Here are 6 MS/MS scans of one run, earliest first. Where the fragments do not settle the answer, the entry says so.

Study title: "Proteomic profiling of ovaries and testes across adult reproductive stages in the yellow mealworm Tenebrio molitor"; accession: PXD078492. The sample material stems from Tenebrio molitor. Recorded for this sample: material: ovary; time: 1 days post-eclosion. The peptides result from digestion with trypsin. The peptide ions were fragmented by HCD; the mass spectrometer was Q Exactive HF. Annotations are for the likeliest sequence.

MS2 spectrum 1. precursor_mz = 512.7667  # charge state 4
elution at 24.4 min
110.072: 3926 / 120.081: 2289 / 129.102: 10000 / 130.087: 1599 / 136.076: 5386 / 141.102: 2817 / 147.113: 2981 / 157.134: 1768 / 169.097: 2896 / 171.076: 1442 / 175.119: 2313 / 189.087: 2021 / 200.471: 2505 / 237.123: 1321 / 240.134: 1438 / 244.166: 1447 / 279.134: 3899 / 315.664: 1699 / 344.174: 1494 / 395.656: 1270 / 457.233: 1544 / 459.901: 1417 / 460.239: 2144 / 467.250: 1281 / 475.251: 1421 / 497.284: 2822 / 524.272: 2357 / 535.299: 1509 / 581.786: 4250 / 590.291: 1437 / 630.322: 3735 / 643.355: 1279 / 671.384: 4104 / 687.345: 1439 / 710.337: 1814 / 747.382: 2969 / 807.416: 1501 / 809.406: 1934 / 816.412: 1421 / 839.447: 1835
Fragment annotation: 175.12 [y1]; 590.29 [y5]; 687.35 [y6]; 344.17 [y6++]; 129.10 [b2++]
Best hit: KKEEAPAEAAPAPAPAAE[Carbamidomethyl]SR - 0.15; KKEEAPAE[Carbamidomethyl]AAPAPAPAAESR - 0.05; KKE[Carbamidomethyl]EAPAEAAPAPAPAAESR - 0.05; KKEE[Carbamidomethyl]APAEAAPAPAPAAESR - 0.05
The site of the modification is ambiguous.

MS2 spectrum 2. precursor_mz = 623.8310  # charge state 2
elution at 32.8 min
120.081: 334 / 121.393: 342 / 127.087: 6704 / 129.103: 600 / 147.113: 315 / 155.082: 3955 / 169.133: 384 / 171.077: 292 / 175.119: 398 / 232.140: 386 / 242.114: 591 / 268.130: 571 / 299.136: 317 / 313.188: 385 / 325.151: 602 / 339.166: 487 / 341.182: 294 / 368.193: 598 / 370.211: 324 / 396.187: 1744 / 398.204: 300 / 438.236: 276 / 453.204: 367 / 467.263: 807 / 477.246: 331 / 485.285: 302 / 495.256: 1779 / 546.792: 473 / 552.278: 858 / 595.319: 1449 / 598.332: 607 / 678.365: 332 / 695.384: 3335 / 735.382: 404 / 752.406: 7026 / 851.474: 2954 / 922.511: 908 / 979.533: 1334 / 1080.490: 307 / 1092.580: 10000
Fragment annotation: 175.12 [y1]; 232.14 [y2]; 485.29 [y5]; 598.33 [y6]; 695.38 [y7]; 752.41 [y8]; 851.47 [y9]; 922.51 [y10]; 979.53 [y11]; 1092.58 [y12]; 546.79 [y12++]; 595.32 [y13++]; 155.08 [b2]; 268.13 [b3]; 325.15 [b4]; 396.19 [b5]; 495.26 [b6]; 552.28 [b7]; 735.38 [y8-NH3]; 368.19 [y8-NH3++]; 477.25 [b6-H2O]; 127.09 [a2]; 467.26 [a6]; 171.08 [int P[Oxidation]G]; 242.11 [int P[Oxidation]GA]; 339.17 [int PP[Oxidation]GA]; 341.18 [int P[Oxidation]GAV]; 398.20 [int P[Oxidation]GAVG]; 438.24 [int PP[Oxidation]GAV]
Best hit: GPP[Oxidation]GAVGPP[Oxidation]GPVGR - 0.75

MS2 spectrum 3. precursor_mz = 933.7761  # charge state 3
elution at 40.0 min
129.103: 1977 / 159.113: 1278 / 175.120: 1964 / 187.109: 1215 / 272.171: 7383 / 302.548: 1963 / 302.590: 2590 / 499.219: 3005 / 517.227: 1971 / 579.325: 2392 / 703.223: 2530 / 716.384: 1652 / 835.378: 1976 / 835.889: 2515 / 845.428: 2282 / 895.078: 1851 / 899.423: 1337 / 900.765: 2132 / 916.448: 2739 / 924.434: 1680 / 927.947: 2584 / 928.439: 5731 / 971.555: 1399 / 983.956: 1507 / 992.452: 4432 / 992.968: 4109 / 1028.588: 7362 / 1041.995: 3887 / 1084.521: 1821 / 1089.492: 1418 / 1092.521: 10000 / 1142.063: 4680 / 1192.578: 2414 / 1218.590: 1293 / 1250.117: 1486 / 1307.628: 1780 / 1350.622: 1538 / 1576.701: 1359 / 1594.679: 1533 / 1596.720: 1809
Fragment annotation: 175.12 [y1]; 579.33 [y5]; 716.38 [y6]; 845.43 [y7]; 1089.49 [y9]; 835.38 [y13++]; 899.42 [y14++]; 927.95 [y15++]; 992.45 [y16++]; 1042.00 [y17++]; 1092.52 [y18++]; 1142.06 [y19++]; 1192.58 [y20++]; 1350.62 [y23++]; 187.11 [b2]; 517.23 [b5]; 983.96 [y16-NH3++]; 499.22 [b5-H2O]; 928.44 [b9-NH3]; 1307.63 [b12-NH3]; 159.11 [a2]
Best hit: VSDNTVTVEGKH[Carbamidomethyl]EEKEDEHGFISR - 0.35; VSDNTVTVEGKHEE[Carbamidomethyl]KEDEHGFISR - 0.15; VSDNTVTVEGKHE[Carbamidomethyl]EKEDEHGFISR - 0.15
The site of the modification is ambiguous.

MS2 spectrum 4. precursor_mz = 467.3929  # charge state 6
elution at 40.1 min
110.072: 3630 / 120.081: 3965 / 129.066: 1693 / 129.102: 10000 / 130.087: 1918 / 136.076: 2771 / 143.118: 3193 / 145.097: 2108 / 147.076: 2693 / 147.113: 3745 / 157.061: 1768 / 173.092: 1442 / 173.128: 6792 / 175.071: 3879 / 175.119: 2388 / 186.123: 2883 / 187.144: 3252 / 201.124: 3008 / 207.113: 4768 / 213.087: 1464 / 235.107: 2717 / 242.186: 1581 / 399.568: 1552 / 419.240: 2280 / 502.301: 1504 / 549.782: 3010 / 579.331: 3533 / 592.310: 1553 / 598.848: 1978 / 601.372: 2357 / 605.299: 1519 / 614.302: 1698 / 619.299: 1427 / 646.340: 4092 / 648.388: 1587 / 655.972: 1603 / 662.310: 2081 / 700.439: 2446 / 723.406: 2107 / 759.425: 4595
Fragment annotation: nothing assigned
Best hit: unidentified

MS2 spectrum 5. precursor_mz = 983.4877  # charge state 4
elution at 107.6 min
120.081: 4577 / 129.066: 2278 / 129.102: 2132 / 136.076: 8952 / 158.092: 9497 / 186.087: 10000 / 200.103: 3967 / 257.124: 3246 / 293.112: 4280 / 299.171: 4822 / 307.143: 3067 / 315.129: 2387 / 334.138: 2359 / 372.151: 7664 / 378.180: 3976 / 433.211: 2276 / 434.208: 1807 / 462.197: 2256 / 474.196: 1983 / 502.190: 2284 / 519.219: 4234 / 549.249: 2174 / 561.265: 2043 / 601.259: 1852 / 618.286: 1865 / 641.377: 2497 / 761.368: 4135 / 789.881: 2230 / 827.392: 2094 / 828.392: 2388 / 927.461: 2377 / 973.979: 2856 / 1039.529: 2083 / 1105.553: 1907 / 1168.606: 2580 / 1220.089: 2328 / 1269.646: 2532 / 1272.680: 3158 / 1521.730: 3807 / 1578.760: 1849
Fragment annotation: 307.14 [y2]; 378.18 [y3]; 549.25 [y9++]; 1521.73 [y13]; 761.37 [y13++]; 1220.09 [y22++]; 186.09 [b2]; 257.12 [b3]; 372.15 [b4]; 519.22 [b5]; 618.29 [b6]; 129.10 [y1-H2O]; 158.09 [a2]; 200.10 [int AQ]; 299.17 [int VAQ]; 334.14 [int ADF]; 433.21 [int ADFV]; 120.08 [imm F]; 136.08 [imm Y]
Best hit: [Carbamidomethyl]-GAADFVAQVIVLNHPGQISNGYTPVLDC[Carbamidomethyl]HTAHIAC[Carbamidomethyl]K - 0.40

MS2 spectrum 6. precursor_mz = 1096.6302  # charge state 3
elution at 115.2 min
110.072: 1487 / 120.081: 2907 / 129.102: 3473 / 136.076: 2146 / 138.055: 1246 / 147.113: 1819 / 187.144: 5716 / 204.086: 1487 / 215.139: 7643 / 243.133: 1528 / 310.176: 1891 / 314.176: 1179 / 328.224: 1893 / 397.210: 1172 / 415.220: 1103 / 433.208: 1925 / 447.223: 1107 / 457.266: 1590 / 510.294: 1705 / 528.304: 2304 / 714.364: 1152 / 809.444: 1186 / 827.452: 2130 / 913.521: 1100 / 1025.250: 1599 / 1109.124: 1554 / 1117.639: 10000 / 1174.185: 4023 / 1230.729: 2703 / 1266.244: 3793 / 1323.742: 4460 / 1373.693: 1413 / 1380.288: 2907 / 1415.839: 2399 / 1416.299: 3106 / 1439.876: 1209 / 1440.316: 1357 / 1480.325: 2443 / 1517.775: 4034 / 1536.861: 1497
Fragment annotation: 147.11 [y1]; 310.18 [y2]; 1117.64 [y19++]; 1174.19 [y20++]; 1230.73 [y21++]; 1266.24 [y22++]; 1323.74 [y23++]; 1380.29 [y24++]; 1480.33 [y26++]; 1536.86 [y27++]; 215.14 [b2]; 328.22 [b3]; 457.27 [b4]; 528.30 [b5]; 827.45 [b8]; 129.10 [y1-H2O]; 1109.12 [y19-NH3++]; 510.29 [b5-H2O]; 809.44 [b8-H2O]; 187.14 [a2]; 243.13 [int IE]; 136.08 [imm Y]
Best hit: TLIEALDAILPPSRPTEKPLRLPLQDVYK via the M+1 peak - 0.90